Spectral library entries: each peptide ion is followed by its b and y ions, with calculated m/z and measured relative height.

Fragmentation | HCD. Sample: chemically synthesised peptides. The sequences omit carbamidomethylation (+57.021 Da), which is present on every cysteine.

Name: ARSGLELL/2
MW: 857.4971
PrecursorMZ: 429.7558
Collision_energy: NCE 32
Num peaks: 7
132.102 23 y1
228.146 2 b2
245.186 8 y2
372.199 3 b4
485.283 14 b5
614.326 100 b6
727.410 19 b7

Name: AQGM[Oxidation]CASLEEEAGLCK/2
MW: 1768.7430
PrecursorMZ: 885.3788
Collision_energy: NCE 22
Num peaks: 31
147.113 5 y1
200.103 26 b2
257.124 8 b3
307.143 33 y2
404.160 23 b4
420.228 2 y3
477.249 36 y4
548.286 24 y5
564.190 12 b5
635.228 26 b6
677.329 16 y6
683.802 4 y12(2+)
722.260 12 b7
757.320 15 y13(2+)
785.831 100 y14(2+)
806.371 30 y7
835.344 15 b8
849.860 20 y15(2+)
935.414 45 y8
964.386 13 b9
1048.498 31 y9
1093.429 11 b10
1135.530 74 y10
1206.567 33 y11
1222.471 10 b11
1293.509 12 b12
1350.530 3 b13
1366.598 42 y12
1463.614 11 b14
1513.633 3 y13
1570.655 46 y14

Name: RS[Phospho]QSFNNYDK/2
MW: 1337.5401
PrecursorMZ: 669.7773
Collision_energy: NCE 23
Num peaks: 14
147.113 96 y1
262.140 80 y2
324.107 60 b2
425.203 36 y3
457.679 13 b7(2+)
539.246 36 y4
653.289 49 y5
686.266 25 b5
800.309 41 b6
887.389 25 y7
914.352 50 b7
1015.448 35 y8
1077.415 65 b8
1192.442 100 b9

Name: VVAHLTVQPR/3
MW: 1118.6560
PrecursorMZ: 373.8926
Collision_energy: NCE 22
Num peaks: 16
175.119 3 y1
199.144 12 b2
272.172 20 y2
311.190 2 b6(2+)
400.230 16 y3
407.240 5 b4
425.748 36 y7(2+)
461.267 99 y8(2+)
499.299 14 y4
510.801 100 y9(2+)
520.324 2 b5
600.346 29 y5
621.372 8 b6
713.430 32 y6
720.440 3 b7
850.489 1 y7

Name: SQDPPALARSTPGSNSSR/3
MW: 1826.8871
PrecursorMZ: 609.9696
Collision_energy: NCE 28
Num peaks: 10
216.098 16 b2
331.125 10 b3
352.670 2 y7(2+)
560.279 2 y11(2+)
616.821 1 y12(2+)
652.339 2 y13(2+)
700.866 18 y14(2+)
704.332 3 y7
749.392 100 y15(2+)
806.906 32 y16(2+)

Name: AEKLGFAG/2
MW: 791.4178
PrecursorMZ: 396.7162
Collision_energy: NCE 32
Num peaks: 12
147.076 93 y2
201.087 43 b2
294.145 15 y3
329.182 10 b3
351.166 8 y4
359.200 6 b7(2+)
442.266 16 b4
464.250 11 y5
499.287 21 b5
592.345 100 y6
646.356 61 b6
721.388 22 y7

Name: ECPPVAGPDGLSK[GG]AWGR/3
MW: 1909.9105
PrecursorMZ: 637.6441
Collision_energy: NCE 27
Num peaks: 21
232.140 4 y2
290.081 16 b2
366.201 1 y5(2+)
409.717 5 y6(2+)
418.220 5 y3
466.259 1 y7(2+)
489.257 7 y4
494.770 2 y8(2+)
600.810 3 y10(2+)
629.320 7 y11(2+)
664.839 8 y12(2+)
714.373 3 y13(2+)
731.395 3 y5
762.900 16 y14(2+)
811.426 100 y15(2+)
818.427 8 y6
891.441 2 y16(2+)
988.532 3 y8
1200.612 1 y10
1257.633 2 y11
1328.671 2 y12

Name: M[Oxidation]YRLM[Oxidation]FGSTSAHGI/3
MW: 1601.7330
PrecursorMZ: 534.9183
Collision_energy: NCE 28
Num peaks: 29
132.102 8 y1
189.123 12 y2
242.629 2 y5(2+)
290.649 15 b4(2+)
293.153 10 y6(2+)
311.106 4 b2
326.182 42 y3
336.669 5 y7(2+)
364.167 100 b5(2+)
397.219 10 y4
437.701 25 b6(2+)
438.714 7 y9(2+)
466.212 40 b7(2+)
467.207 16 b3
484.251 44 y5
509.728 16 b8(2+)
512.232 7 y10(2+)
580.291 35 b4
585.299 53 y6
646.824 32 y12(2+)
672.331 72 y7
727.327 50 b5
728.356 40 y13(2+)
729.353 71 y8
874.395 7 b6
876.421 38 y9
931.416 11 b7
1018.448 4 b8
1277.565 2 b11

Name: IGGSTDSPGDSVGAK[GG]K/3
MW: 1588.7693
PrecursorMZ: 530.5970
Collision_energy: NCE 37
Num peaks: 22
147.113 7 y1
171.113 14 b2
228.134 8 b3
230.648 3 y3(2+)
315.166 6 b4
389.251 38 y2
460.288 39 y3
486.759 17 y9(2+)
517.309 100 y4
530.275 4 y10(2+)
531.241 9 b6
616.378 20 y5
618.273 9 b7
681.828 2 y13(2+)
703.410 17 y6
772.347 2 b9
818.437 11 y7
875.458 19 y8
887.374 5 b10
972.511 22 y9
1059.543 5 y10
1174.570 2 y11

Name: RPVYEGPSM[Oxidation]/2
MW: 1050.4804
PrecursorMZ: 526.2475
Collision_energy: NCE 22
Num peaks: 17
166.053 100 y1
253.085 11 y2
254.161 12 b2
350.138 55 y3
351.682 8 b6(2+)
353.230 39 b3
400.208 13 b7(2+)
407.159 69 y4
443.725 9 b8(2+)
516.293 39 b4
536.202 23 y5
645.336 74 b5
699.265 28 y6
702.357 87 b6
798.334 6 y7
799.410 7 b7
886.442 96 b8